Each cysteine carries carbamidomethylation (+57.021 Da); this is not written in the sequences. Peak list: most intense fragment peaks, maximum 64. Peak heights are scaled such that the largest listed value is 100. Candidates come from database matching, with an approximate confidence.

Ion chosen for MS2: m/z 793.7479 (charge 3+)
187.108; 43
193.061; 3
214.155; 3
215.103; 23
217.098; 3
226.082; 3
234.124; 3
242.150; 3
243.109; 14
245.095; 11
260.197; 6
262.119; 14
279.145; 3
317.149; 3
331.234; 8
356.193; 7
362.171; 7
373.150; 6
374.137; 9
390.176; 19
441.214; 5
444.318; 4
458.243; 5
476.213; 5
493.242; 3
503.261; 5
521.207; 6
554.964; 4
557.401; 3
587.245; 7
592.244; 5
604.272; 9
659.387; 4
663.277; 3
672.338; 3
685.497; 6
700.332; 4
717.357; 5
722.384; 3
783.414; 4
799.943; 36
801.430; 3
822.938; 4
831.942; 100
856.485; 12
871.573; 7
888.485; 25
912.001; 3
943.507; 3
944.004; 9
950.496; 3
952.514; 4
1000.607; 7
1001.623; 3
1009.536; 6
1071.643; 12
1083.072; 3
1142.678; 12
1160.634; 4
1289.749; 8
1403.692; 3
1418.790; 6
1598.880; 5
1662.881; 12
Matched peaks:
y2	260.197
y3	331.234
y4	444.318
y5	557.401
y6	685.497
y9	1000.607
y10	1071.643
y11	1142.678
y12	1289.749
y13	1418.790
y14^2	783.414
y15	1662.881
y15^2	831.942
y16^2	888.485
y17^2	952.514
y18^2	1009.536
y19^2	1083.072
y19^3	722.384
b2	215.103
b3	362.171
b4	476.213
b5	604.272
b6	717.357
y15-CH4SO	1598.880
y15-CH4SO^2	799.943
y15-H2O^2	822.938
y16-CH4SO^2	856.485
y17-H2O^2	943.507
y17-NH3^2	944.004
b5-NH3	587.245
b6-NH3	700.332
a2	187.108
internal QL-CO	214.155
internal FN-CO	234.124
internal QL	242.150
internal NQ	243.109
internal PM(ox)	245.095
internal FN	262.119
internal NQL	356.193
internal PM(ox)E	374.137
internal FNQ	390.176
internal FNQL	503.261
internal PM(ox)EF	521.207
internal PM(ox)EFA	592.244
internal PM(ox)EFAA	663.277
Assignment: DVFNQLPM(ox)EFAAEADKLLALK [0.99]
Modified residues: oxidation on M8; Monoisotopic mass: 2378.2192 Da; Backbone bonds with an ion: 16 of 20; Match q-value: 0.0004; Precursor neutral mass: 2378.222 Da; Stretches of unproven order: D1-V2, E13-D15, L20-K21

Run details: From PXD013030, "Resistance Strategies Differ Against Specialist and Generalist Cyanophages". Conditions of this sample: organism: Synechococcus; treatment: cyanophage infection. The peptides result from digestion with trypsin. The measurements used Q Exactive as the mass spectrometer and HCD for fragmentation.